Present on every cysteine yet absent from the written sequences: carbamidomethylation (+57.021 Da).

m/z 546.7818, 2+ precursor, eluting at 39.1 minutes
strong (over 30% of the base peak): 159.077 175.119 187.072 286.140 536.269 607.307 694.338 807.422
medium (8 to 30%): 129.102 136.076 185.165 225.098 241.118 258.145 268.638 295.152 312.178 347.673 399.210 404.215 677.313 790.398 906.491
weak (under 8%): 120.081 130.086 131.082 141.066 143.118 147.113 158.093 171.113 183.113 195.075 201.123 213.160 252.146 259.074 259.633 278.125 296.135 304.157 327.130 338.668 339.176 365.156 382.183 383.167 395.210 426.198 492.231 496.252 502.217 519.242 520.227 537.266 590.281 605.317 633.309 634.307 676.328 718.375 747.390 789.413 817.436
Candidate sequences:
1. DAVLSAHSHR, probability 0.99
Modified residues: none; Matched intensity: 68%; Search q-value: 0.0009; Taxon: Treponema denticola; Neutral mass: 1091.549 Da; Specificity: one end was not made by the enzyme; Order taken from the database: D1-A2, L4-S5
Ions assigned: 143.118: int AV-CO; 158.093: y1-NH3; 159.077: a2; 171.113: int AV; 175.119: y1; 183.113: int LS-H2O; 185.165: int VL-CO; 187.072: b2; 201.123: int LS; 213.160: int VL; 225.098: int HS; 258.145: a3; 278.125: int SAH-H2O; 286.140: b3; 295.152: y2-NH3; 296.135: int SAH; 304.157: y5++; 312.178: y2; 382.183: y3-NH3; 383.167: int SAHS; 395.210: y7-H2O++; 399.210: y3; 404.215: y7++; 519.242: y4-NH3; 536.269: y4; 590.281: y5-NH3; 607.307: y5; 677.313: y6-NH3; 789.413: y7-H2O; 790.398: y7-NH3; 807.422: y7; 906.491: y8

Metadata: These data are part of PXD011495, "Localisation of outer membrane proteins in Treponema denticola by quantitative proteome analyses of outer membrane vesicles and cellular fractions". Taxon: Treponema denticola ATCC 35405. Conditions of this sample: strain: ATCC 35405. Digestion protease: trypsin. Fragmentation: HCD; instrument: Q Exactive.